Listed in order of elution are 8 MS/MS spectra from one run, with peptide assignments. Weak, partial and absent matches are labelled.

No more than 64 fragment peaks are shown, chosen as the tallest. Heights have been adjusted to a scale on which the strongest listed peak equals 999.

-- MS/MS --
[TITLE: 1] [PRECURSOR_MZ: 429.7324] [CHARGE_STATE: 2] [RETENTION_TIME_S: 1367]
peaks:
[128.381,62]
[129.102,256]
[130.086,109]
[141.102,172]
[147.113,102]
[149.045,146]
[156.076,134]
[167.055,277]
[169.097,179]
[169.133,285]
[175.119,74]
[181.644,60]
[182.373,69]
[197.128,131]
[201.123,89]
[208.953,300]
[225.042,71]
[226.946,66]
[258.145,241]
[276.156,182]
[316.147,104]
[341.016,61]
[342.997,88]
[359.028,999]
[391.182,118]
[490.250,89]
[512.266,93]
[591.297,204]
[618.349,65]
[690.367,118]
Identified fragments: 147.113 -> y1 | 276.156 -> y2 | 391.182 -> y3 | 490.250 -> y4 | 591.297 -> y5 | 690.367 -> y6 | 169.097 -> b2 | 129.102 -> y1-H2O | 130.086 -> y1-NH3 | 258.145 -> y2-H2O | 141.102 -> a2 | 316.147 -> internal TVD
First choice: APVTVDEK
P(correct): 99%
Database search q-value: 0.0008 | Order not shown by the fragments: A1-P2

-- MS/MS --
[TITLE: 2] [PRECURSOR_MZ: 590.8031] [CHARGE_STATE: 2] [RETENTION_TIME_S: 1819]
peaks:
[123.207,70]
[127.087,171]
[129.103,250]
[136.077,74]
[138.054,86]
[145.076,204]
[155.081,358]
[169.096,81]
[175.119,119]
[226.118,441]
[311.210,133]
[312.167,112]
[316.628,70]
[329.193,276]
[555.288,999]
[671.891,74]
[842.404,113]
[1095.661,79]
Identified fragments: 175.119 -> y1 | 329.193 -> y3 | 555.288 -> y5 | 842.404 -> y8 | 155.081 -> b2 | 226.118 -> b3 | 312.167 -> y3-NH3 | 127.087 -> a2 | 169.096 -> internal PA
First choice: GPAITADPEPGR
P(correct): 99%
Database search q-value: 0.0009 | Order not shown by the fragments: G1-P2, T5-D7, P8-E9, P10-G11

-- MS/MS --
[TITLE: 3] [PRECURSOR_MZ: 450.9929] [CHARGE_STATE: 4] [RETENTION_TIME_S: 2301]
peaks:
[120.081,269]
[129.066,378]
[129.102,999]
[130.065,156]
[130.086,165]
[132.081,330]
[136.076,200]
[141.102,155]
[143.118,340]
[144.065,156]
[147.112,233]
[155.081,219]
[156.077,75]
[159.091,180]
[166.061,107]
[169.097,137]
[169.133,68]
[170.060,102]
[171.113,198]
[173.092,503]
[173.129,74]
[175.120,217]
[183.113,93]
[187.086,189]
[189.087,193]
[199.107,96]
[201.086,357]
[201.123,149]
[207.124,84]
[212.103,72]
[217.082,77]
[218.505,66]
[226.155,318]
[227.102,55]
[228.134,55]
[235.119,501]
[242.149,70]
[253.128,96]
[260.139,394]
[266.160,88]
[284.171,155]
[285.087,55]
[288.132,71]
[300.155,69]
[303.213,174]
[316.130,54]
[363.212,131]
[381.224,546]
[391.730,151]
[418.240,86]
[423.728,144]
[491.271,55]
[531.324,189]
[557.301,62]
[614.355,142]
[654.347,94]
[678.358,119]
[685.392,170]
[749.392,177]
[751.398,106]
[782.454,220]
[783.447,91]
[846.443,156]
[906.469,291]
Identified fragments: 147.112 -> y1 | 284.171 -> y2 | 381.224 -> y3 | 906.469 -> y8 | 751.398 -> y14^2 | 201.086 -> b2 | 300.155 -> b3 | 129.102 -> y1-H2O | 130.086 -> y1-NH3 | 266.160 -> y2-H2O | 363.212 -> y3-H2O | 557.301 -> y10-H2O^2 | 173.092 -> a2 | 228.134 -> internal VAG | 242.149 -> internal AGI
First choice: AEVAGIEPKPEEGIPHK
P(correct): 90%
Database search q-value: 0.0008 | Order not shown by the fragments: A1-E2, A4-K9, P10-I14

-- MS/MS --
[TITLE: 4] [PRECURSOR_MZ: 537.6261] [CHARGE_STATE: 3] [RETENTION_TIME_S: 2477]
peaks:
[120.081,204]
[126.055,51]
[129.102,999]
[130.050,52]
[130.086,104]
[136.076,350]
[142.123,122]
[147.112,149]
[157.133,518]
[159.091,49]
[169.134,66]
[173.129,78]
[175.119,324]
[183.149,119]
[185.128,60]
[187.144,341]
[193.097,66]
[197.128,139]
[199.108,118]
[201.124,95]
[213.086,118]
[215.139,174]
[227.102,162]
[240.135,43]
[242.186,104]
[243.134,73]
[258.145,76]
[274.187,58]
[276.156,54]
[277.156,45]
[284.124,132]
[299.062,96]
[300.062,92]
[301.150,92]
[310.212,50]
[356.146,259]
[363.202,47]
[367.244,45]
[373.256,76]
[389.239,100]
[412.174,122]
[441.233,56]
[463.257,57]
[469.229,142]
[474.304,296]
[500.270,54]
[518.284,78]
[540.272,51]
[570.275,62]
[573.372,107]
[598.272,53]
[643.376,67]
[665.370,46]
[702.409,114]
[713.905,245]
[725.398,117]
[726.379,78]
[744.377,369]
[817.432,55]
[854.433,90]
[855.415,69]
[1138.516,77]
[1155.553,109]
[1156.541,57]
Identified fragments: 147.112 -> y1 | 276.156 -> y2 | 389.239 -> y3 | 518.284 -> y4 | 744.377 -> y6 | 1155.553 -> y10 | 215.139 -> b2 | 129.102 -> y1-H2O | 130.086 -> y1-NH3 | 258.145 -> y2-H2O | 500.270 -> y4-H2O | 854.433 -> y7-H2O | 855.415 -> y7-NH3 | 1138.516 -> y10-NH3 | 197.128 -> b2-H2O | 310.212 -> b3-H2O | 187.144 -> a2 | 284.124 -> internal PDA | 356.146 -> internal PEE | 469.229 -> internal PEEL | 598.272 -> internal PEELE
First choice: ITLKPDAQPEELEK
P(correct): 99%
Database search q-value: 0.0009 | Order not shown by the fragments: I1-T2, L3-K4, P5-Q8, P9-E10

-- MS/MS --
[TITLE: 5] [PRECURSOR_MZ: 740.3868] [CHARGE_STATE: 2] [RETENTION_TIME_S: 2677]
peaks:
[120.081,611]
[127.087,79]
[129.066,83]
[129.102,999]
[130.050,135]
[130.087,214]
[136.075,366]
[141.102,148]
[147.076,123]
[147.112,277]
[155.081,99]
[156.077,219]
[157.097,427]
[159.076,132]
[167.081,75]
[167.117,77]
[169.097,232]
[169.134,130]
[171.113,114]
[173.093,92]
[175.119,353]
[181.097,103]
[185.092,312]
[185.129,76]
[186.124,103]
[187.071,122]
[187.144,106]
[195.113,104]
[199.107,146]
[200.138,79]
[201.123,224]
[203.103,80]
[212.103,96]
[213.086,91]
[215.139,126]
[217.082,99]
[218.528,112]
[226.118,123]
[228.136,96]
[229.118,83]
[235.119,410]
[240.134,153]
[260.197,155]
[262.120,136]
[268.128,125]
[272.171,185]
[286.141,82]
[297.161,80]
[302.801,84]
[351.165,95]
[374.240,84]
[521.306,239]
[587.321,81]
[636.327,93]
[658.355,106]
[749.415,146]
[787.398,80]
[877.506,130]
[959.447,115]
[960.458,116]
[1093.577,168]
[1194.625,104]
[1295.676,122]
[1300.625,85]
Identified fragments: 147.112 -> y1 | 260.197 -> y2 | 374.240 -> y3 | 521.306 -> y4 | 636.327 -> y5 | 749.415 -> y6 | 877.506 -> y7 | 1093.577 -> y9 | 1194.625 -> y10 | 1295.676 -> y11 | 185.092 -> b2 | 286.141 -> b3 | 959.447 -> b9 | 129.102 -> y1-H2O | 130.087 -> y1-NH3 | 167.081 -> b2-H2O | 268.128 -> b3-H2O | 157.097 -> a2 | 120.081 -> immonium F | 960.458 -> b9 isotope
First choice: SPTTSEKLDFNIK
P(correct): 99%
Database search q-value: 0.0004 | Order not shown by the fragments: S1-P2, S5-E6

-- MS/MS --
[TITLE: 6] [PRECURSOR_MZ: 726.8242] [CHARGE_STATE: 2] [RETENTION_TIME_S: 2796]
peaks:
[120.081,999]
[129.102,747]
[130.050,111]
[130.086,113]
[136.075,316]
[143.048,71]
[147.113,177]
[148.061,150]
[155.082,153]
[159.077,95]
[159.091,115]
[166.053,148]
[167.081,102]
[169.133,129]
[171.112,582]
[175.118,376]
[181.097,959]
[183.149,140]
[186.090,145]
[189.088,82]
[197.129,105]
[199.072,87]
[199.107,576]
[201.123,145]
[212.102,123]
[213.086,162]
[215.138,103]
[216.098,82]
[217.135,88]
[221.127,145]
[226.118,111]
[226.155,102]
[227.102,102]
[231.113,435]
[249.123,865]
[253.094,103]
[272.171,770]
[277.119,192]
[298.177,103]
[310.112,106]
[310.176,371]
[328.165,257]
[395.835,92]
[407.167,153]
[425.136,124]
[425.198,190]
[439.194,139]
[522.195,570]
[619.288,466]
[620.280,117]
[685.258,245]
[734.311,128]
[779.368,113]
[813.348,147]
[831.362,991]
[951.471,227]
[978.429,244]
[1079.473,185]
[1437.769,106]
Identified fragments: 147.113 -> y1 | 310.176 -> y2 | 425.198 -> y3 | 619.288 -> y5 | 734.311 -> y6 | 831.362 -> y7 | 978.429 -> y8 | 1079.473 -> y9 | 277.119 -> b2 | 129.102 -> y1-H2O | 130.086 -> y1-NH3 | 813.348 -> y7-H2O | 249.123 -> a2 | 310.112 -> internal DGH | 407.167 -> internal PDGH | 522.195 -> internal PDGHD | 685.258 -> internal PDGHDY | 120.081 -> immonium F | 136.075 -> immonium Y
First choice: EFPTFPDGHDYK
P(correct): 99%
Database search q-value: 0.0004 | Order not shown by the fragments: E1-F2, G8-H9

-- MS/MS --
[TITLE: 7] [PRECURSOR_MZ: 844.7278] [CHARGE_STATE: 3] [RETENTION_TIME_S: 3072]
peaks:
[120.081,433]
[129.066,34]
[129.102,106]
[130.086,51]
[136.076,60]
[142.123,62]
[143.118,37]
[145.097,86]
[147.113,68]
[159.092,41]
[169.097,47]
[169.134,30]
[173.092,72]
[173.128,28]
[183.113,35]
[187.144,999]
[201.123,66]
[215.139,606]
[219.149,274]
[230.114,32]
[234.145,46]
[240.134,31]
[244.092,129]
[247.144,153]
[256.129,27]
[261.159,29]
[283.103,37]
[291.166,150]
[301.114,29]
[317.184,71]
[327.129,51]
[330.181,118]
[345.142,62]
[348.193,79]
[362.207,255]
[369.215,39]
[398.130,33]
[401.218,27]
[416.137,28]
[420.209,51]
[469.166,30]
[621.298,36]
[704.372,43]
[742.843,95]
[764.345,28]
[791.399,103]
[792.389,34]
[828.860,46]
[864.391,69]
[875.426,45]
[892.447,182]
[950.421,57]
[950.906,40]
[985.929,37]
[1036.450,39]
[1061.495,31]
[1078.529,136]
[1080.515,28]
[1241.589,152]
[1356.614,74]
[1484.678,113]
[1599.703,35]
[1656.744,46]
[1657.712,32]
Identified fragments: 147.113 -> y1 | 791.399 -> b7 | 1241.589 -> b11 | 621.298 -> b11^2 | 1484.678 -> b13 | 742.843 -> b13^2 | 1599.703 -> b14 | 129.102 -> y1-H2O | 130.086 -> y1-NH3 | 240.134 -> b2-H2O | 120.081 -> immonium F | 136.076 -> immonium Y
First choice: KEADPLHVM[Oxidation]FGQDDLMSQYYK selected as M+1
P(correct): 40%

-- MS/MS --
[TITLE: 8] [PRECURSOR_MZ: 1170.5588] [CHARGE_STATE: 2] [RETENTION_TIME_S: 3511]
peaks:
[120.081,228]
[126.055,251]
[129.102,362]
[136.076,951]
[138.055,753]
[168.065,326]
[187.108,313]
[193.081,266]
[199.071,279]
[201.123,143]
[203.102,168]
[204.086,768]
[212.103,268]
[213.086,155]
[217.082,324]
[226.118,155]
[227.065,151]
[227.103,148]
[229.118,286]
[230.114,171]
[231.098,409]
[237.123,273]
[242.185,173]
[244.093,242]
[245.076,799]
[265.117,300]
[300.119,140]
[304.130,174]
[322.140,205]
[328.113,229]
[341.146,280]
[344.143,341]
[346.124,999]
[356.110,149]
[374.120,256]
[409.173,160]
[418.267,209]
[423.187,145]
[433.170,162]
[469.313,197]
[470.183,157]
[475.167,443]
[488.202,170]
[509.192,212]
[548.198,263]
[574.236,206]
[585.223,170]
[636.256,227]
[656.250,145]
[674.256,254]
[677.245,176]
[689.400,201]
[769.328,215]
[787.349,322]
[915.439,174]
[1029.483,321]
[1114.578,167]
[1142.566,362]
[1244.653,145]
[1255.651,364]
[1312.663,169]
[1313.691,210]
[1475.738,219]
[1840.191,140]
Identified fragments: 193.081 -> y2 | 230.114 -> b3 | 488.202 -> b5 | 674.256 -> b7 | 787.349 -> b8 | 915.439 -> b9 | 1029.483 -> b10 | 1142.566 -> b11 | 1255.651 -> b12 | 1312.663 -> b13 | 1475.738 -> b14 | 212.103 -> b3-H2O | 341.146 -> b4-H2O | 470.183 -> b5-H2O | 656.250 -> b7-H2O | 769.328 -> b8-H2O | 1114.578 -> a11 | 304.130 -> internal GYT-H2O | 322.140 -> internal GYT | 328.113 -> internal SEE-H2O | 344.143 -> internal DEV | 346.124 -> internal SEE | 356.110 -> internal EDE-H2O | 374.120 -> internal EDE | 469.313 -> internal LKNI | 475.167 -> internal TEDE | 136.076 -> immonium Y
First choice: AASEEGELKNILGYTEDEVVSS
P(correct): 99%
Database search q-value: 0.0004 | Order not shown by the fragments: A1-S3, G6-E7, T15-V20

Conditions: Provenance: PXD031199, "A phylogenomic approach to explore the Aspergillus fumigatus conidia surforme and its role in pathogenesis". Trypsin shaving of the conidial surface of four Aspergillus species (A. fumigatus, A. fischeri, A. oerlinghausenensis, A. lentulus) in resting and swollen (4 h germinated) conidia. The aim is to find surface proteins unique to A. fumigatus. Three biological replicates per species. Conditions of this sample: material: conidial surface peptides (trypsin shaving); medium: potato dextrose agar. Cleaved with trypsin. For these measurements the instrument was Q Exactive HF.